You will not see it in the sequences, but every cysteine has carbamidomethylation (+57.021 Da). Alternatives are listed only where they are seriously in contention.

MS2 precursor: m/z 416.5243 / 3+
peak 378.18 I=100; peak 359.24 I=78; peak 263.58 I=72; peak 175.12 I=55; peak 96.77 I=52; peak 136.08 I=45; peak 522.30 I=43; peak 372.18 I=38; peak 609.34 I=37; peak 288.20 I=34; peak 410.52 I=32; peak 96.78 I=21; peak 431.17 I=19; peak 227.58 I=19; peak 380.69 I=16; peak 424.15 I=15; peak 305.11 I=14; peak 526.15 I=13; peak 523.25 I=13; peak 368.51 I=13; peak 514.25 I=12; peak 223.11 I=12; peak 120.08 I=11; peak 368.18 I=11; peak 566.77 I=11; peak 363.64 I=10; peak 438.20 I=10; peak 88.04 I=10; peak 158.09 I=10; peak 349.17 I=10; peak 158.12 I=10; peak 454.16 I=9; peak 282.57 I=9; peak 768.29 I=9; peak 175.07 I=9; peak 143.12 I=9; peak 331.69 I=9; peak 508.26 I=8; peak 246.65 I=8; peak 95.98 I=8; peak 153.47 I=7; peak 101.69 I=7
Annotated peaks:
175.12  y1 +R
288.20  y2 +L
359.24  y3 +A
522.30  y4 +Y
609.34  y5 +S
523.25  y9++
349.17  y9+++
566.77  y10++ +S
378.18  y10+++
526.15  b5
158.09  y1-NH3
514.25  y9-H2O++
88.04  a1
175.07  a2
410.52  precursor-H2O+++
136.08  imm. Y
Candidate peptides:
* DSGLDISYALR with a calcium ion in place of two protons (+37.947 Da); the site is not settled	strong, 90%
Protein: Ketol-acid reductoisomerase (NADP(+)) (ilvC, P58256)
Residues: 58-68

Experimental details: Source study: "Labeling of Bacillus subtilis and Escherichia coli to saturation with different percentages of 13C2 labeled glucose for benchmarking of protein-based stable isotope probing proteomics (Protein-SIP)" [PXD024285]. Species listed for the study: Escherichia coli and Bacillus subtilis subsp. subtilis 6051-HGW. The sample: strain: K12; material: cells; medium: M9 minimal medium with glucose; treatment: glucose-2-13C labeling; dose: 0% 13C2 glucose (natural abundance). The proteins had been digested by trypsin. Fragmentation by HCD; spectra measured on Q Exactive Plus.